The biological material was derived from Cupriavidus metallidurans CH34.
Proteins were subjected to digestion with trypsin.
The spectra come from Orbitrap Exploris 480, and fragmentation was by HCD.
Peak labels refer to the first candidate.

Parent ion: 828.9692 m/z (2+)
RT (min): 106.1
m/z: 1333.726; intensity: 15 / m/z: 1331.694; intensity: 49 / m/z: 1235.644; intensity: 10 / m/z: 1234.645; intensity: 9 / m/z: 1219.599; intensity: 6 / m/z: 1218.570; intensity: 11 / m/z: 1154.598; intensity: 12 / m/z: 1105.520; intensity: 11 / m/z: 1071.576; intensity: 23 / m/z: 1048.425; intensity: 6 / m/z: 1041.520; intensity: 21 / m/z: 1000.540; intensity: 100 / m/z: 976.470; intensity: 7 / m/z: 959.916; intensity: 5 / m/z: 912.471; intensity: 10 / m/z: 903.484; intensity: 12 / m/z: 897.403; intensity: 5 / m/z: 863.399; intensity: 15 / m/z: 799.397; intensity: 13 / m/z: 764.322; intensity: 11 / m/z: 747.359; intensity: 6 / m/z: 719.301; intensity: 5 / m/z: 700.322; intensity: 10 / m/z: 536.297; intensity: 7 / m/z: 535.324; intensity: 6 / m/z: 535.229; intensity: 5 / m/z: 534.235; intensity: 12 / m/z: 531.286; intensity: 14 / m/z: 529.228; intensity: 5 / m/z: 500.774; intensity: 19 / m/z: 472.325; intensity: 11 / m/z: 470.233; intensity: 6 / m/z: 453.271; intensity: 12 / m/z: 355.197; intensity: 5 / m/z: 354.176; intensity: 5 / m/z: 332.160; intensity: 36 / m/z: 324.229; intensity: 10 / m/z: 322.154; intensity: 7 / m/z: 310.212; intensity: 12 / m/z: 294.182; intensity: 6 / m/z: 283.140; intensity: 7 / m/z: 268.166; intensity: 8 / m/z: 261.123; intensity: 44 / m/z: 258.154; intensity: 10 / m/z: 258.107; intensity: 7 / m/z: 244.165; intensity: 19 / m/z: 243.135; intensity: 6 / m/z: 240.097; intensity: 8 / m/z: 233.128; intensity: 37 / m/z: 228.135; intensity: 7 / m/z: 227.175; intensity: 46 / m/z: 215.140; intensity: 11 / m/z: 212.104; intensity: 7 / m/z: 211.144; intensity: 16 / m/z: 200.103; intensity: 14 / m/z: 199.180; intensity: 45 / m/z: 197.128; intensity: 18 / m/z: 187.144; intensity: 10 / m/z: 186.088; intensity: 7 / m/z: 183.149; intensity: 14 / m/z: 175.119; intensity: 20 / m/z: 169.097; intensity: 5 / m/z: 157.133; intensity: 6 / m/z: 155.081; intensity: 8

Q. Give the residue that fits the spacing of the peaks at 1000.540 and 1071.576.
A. The gap is 71.036, which matches alanine (A), residue mass 71.037.

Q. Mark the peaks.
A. 175.119 y1 | 199.180 a2 | 212.104 int(PGG) | 227.175 b2 | 283.140 int(APGG) | 310.212 int(IVP) | 332.160 int(PYA) | 472.325 y4 | 500.774 y10^2 | 529.228 int(PGGTTD) | 536.297 y11^2 | 903.484 y9 | 1000.540 y10 | 1071.576 y11 | 1234.645 y12 | 1235.644 y12 isotope | 1331.694 y13

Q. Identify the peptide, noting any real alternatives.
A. LIVPYAPGGTTDIIAR - 99%